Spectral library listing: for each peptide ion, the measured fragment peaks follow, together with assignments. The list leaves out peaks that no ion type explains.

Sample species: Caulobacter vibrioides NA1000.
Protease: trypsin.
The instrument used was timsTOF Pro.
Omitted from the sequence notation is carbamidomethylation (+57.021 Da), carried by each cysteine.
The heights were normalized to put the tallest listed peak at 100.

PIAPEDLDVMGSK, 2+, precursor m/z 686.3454
211.144=4 = b(2)
282.181=12 = b(3)
342.130=2 = int PED
422.208=6 = y(4)
508.285=2 = b(5)
521.277=9 = y(5)
570.241=2 = int PEDLD
581.274=11 = y(11)++
623.304=3 = b(6)
636.307=2 = y(6)
669.308=3 = int PEDLDV
749.388=3 = y(7)
851.418=4 = b(8)
864.417=6 = y(8)
993.453=7 = y(9)
1081.531=1 = b(10)
1090.510=100 = y(10)
1161.546=26 = y(11)
1371.682=44 = precursor
ID confidence: 0.99

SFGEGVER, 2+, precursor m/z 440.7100
207.111=11 = a(2)
304.163=3 = y(2)
403.157=5 = b(4)-H2O
403.229=4 = y(3)
460.252=19 = y(4)
559.248=2 = b(6)-H2O
571.281=2 = y(5)-H2O
589.294=23 = y(5)
629.286=8 = y(6)-NH3
646.315=100 = y(6)
793.379=3 = y(7)
ID confidence: 0.99